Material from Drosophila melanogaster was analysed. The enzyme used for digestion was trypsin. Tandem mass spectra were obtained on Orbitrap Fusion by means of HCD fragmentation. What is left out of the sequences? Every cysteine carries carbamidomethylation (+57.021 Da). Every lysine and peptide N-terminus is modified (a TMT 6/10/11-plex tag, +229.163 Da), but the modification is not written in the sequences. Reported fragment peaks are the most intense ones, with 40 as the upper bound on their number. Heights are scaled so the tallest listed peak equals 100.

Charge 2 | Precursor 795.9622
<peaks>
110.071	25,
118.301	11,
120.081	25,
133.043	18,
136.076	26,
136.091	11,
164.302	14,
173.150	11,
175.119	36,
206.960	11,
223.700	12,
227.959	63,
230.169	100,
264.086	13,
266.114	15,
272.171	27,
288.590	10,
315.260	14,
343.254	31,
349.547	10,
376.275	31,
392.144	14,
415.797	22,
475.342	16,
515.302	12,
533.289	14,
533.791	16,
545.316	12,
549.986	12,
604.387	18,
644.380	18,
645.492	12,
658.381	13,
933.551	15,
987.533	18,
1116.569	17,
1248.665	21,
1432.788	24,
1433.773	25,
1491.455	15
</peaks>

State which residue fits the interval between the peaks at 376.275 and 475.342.
Observed difference: 99.067. Matching residue: valine (V). Residue mass: 99.068.

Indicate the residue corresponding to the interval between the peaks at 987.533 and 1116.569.
The residue mass of glutamate (E) is 129.043, which matches the gap of 129.036.

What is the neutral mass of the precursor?
A neutral mass of 1589.910 Da follows from (m/z − 1.00728) × 2.

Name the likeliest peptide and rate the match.
LWESLEEVK
Probability correct: 0.99

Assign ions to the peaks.
| m/z | ion |
|---|---|
| 230.169 | tag ion |
| 315.260 | a1 |
| 343.254 | b1 |
| 376.275 | y1 |
| 475.342 | y2 |
| 604.387 | y3 |
| 658.381 | b3 |
| 933.551 | y6 |
| 987.533 | b6 |
| 1116.569 | b7 |
| 1248.665 | y8 |

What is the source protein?
Multidrug resistance protein 5, isoform E (Mrp5, A0A0B4KGI0), residues 1183 to 1191.